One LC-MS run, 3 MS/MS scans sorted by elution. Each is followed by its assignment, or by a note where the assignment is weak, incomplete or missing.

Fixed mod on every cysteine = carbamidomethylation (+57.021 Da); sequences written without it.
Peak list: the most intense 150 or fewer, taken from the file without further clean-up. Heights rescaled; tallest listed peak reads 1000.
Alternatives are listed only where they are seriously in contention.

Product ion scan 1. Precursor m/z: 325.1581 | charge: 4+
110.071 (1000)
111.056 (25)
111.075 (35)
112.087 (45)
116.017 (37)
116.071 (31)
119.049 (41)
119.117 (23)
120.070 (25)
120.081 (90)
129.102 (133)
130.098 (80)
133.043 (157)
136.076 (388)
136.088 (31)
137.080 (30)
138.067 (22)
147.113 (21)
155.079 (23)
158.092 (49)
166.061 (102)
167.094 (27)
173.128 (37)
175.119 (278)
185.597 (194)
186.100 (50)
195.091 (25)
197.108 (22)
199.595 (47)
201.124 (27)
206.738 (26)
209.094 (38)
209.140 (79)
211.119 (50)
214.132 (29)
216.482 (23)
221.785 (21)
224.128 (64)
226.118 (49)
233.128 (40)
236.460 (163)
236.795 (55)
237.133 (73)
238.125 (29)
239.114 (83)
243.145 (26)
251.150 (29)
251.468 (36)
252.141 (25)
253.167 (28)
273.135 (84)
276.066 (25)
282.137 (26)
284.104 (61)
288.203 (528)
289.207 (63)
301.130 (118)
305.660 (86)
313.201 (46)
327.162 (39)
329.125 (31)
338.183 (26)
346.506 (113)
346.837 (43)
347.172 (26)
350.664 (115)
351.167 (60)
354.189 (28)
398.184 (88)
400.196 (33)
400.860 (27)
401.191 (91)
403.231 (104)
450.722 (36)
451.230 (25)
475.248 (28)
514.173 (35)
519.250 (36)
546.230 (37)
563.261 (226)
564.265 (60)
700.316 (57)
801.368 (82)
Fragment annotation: nothing assigned
What it could be: none found

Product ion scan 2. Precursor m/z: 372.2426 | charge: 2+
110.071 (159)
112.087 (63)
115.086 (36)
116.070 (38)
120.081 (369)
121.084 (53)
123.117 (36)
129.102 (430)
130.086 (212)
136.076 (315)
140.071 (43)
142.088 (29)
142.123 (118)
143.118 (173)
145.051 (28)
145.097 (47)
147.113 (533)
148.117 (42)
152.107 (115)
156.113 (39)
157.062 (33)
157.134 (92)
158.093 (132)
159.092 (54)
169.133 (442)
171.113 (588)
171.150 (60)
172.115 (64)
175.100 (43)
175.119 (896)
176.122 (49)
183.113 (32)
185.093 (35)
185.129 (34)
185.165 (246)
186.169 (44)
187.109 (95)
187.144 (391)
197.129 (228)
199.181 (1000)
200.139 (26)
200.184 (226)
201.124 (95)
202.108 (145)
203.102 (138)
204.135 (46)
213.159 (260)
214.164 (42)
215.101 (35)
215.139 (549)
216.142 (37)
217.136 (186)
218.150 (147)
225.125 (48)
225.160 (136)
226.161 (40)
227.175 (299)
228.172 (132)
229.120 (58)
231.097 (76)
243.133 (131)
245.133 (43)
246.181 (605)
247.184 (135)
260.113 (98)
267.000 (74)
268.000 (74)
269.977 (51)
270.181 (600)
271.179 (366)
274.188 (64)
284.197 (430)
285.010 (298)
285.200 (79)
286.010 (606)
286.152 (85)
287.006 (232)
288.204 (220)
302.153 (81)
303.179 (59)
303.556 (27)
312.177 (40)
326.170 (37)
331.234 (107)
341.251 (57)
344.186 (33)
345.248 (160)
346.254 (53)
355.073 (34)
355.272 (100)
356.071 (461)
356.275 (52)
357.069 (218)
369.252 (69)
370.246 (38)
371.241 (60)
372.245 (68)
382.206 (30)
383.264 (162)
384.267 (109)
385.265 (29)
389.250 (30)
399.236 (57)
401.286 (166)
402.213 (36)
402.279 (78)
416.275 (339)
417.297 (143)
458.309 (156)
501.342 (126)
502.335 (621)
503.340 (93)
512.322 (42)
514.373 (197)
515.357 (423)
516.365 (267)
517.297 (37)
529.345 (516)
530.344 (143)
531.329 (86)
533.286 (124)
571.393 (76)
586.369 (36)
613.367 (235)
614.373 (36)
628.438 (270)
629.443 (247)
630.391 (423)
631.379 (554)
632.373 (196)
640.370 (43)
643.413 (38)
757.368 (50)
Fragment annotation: 175.12 -> y1+; 271.18 -> y2-NH3+; 288.20 -> y2+; 401.29 -> y3+; 458.31 -> y4+; 158.09 -> y1-NH3+; 571.39 -> y5+; 372.25 -> precursor++; 112.09 -> imm. R-NH3; 176.12 -> y1+ iso1; 145.10 -> a2+
What it could be:
1. ATIGLIR (likely, 80%)

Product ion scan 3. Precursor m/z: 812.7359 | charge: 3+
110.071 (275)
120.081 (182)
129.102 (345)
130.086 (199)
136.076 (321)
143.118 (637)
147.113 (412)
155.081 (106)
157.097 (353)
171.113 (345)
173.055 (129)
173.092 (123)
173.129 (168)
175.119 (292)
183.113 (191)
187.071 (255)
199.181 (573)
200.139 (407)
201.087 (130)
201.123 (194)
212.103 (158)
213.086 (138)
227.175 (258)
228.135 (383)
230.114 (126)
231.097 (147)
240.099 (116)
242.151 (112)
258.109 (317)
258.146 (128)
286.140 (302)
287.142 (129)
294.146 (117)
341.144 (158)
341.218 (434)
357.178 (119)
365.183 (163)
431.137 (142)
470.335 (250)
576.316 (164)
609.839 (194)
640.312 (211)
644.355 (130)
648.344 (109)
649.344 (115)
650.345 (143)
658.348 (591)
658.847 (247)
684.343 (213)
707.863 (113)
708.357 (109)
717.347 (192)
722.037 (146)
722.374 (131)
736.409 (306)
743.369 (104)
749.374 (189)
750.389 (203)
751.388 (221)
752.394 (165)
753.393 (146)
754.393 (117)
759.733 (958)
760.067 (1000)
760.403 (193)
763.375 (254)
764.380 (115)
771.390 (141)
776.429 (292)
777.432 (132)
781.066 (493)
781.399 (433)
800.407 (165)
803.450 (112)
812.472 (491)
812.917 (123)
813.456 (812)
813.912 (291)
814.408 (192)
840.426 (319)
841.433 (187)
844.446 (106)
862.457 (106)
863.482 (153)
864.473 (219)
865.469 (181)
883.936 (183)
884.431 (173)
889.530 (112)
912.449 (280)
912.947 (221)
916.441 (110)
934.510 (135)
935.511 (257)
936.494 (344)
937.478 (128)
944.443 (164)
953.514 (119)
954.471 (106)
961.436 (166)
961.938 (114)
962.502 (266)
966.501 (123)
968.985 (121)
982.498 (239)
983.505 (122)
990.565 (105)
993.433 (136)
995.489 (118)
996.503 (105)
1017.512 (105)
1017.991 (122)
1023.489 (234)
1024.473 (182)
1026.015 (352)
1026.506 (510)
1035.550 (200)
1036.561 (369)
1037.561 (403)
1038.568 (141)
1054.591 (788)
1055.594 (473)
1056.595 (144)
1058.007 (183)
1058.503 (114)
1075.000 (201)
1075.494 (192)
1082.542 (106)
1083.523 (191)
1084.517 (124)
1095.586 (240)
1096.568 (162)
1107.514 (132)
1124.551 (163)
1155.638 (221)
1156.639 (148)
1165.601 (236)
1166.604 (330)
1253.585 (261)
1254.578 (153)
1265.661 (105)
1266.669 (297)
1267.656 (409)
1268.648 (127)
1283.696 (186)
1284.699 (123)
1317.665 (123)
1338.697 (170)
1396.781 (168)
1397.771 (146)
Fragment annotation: nothing assigned
What it could be: unknown

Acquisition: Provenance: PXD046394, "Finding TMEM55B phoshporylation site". The sample under study is from Homo sapiens. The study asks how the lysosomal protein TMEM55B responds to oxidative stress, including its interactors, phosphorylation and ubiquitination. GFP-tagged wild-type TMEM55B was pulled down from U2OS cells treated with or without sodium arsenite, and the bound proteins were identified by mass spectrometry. Experimental condition: strain: U2OS; material: cells; genotype: TMEM55B wild type-GFP expression (adenovirus); treatment: sodium arsenite; dose: 300 µM; time: 2 h; extract: GFP pull-down, gel band, chymotrypsin digest. The spectra come from Orbitrap Fusion Lumos, and fragmentation was by HCD.